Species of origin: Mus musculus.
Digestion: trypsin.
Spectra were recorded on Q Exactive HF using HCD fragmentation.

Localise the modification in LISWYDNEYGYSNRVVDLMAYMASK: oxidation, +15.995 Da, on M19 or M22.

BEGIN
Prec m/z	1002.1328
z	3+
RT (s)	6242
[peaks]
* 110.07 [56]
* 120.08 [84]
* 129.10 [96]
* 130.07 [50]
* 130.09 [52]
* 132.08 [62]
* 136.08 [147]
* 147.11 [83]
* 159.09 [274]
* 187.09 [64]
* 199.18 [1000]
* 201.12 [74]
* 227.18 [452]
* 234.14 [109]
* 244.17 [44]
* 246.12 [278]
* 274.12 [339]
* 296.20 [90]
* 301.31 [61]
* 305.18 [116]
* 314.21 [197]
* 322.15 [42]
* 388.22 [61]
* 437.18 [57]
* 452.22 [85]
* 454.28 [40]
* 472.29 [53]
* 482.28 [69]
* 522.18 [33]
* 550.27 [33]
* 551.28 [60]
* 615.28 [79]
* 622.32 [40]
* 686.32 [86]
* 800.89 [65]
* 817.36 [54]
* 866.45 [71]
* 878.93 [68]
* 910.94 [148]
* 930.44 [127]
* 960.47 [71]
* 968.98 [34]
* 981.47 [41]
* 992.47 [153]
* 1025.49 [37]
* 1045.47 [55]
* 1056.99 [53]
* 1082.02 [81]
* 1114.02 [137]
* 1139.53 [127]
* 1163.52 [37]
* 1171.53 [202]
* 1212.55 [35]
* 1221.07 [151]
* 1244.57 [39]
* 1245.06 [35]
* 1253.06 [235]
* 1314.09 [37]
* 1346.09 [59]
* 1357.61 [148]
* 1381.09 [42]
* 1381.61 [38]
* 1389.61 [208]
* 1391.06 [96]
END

So it is M22: LISWYDNEYGYSNRVVDLMAYM[Oxidation]ASK. y4 at 452.22, y5 at 615.28 and y6 at 686.32 can be explained by M22 but not by M19.

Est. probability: 99%
Peak labels: [(199.18, "a2"), (227.18, "b2"), (274.12, "int(SW)"), (246.12, "int(SW-CO)"), (159.09, "imm W"), (1253.06, "y21++"), (1389.61, "y23++"), (1171.53, "y20++"), (314.21, "b3"), (992.47, "y17++"), (1221.07, "y21-CH4SO++"), (1357.61, "y23-CH4SO++"), (910.94, "y16++"), (136.08, "imm Y"), (1114.02, "y19++"), (930.44, "y8"), (1139.53, "y20-CH4SO++"), (305.18, "y3"), (234.14, "y2"), (129.10, "y1-H2O"), (296.20, "b3-H2O"), (686.32, "y6"), (452.22, "y4"), (147.11, "y1"), (1082.02, "y19-CH4SO++"), (615.28, "y5"), (201.12, "int(IS)"), (960.47, "y17-CH4SO++"), (866.45, "y8-CH4SO"), (482.28, "b4-H2O"), (878.93, "y16-CH4SO++"), (800.89, "y14++"), (388.22, "y4-CH4SO"), (551.28, "y5-CH4SO"), (1346.09, "y22++"), (437.18, "int(SWY)"), (1045.47, "y9"), (817.36, "y7"), (1056.99, "y18++"), (130.09, "y1-NH3"), (1381.09, "y23-NH3++"), (981.47, "y9-CH4SO"), (622.32, "y6-CH4SO"), (1314.09, "y22-CH4SO++"), (522.18, "int(YDNE)"), (550.27, "int(ISWY)")]